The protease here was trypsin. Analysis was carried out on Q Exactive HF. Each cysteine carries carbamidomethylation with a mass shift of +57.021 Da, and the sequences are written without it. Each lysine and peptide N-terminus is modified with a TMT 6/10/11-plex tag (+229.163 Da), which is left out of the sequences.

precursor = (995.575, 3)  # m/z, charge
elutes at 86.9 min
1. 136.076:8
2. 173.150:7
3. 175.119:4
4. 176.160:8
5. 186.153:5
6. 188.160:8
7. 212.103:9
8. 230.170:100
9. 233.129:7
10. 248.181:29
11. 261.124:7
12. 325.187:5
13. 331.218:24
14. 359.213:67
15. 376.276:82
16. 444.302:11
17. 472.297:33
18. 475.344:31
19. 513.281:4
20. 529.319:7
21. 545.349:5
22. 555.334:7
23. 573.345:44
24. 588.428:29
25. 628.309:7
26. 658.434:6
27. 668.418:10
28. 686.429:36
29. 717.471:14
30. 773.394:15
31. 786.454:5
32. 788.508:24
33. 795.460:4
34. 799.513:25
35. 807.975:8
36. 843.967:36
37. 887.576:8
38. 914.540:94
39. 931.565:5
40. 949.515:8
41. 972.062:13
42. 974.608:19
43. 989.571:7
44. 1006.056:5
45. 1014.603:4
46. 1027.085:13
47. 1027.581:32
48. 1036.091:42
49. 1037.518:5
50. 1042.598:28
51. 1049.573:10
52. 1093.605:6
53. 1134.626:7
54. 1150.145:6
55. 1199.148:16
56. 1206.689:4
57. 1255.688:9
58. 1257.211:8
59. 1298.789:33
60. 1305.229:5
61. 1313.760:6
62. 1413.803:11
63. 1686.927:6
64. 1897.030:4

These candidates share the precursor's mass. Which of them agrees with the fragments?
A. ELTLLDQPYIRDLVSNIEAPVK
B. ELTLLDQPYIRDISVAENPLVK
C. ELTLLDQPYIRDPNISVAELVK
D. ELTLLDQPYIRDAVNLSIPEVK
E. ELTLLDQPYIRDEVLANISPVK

C, i.e. ELTLLDQPYIRDPNISVAELVK.

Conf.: 99%
Annotation:
  136.076 Y immonium
  212.103 int PN
  230.170 whole tag
  233.129 int PY-CO
  261.124 int PY
  325.187 int PNI
  331.218 a1+
  359.213 b1+
  376.276 y1+
  444.302 a2+
  472.297 b2+
  475.344 y2+
  545.349 a3+
  555.334 b3-H2O+
  573.345 b3+
  588.428 y3+
  658.434 a4+
  668.418 b4-H2O+
  686.429 b4+
  717.471 y4+
  786.454 b11++
  788.508 y5+
  799.513 b5+
  843.967 b12++
  887.576 y6+
  914.540 b6+
  949.515 b14++
  972.062 y15++
  974.608 y7+
  989.571 precursor-H2O+++
  1006.056 b15++
  1014.603 a7+
  1027.085 y16-H2O++
  1027.581 y16-NH3++
  1036.091 y16++
  1042.598 b7+
  1049.573 b16++
  1093.605 y17++
  1134.626 b18++
  1150.145 y18++
  1199.148 b19++
  1206.689 y19++
  1255.688 b20++
  1257.211 y20++
  1298.789 y10+
  1305.229 b21++
  1313.760 y21++
  1413.803 y11+
  1686.927 b12+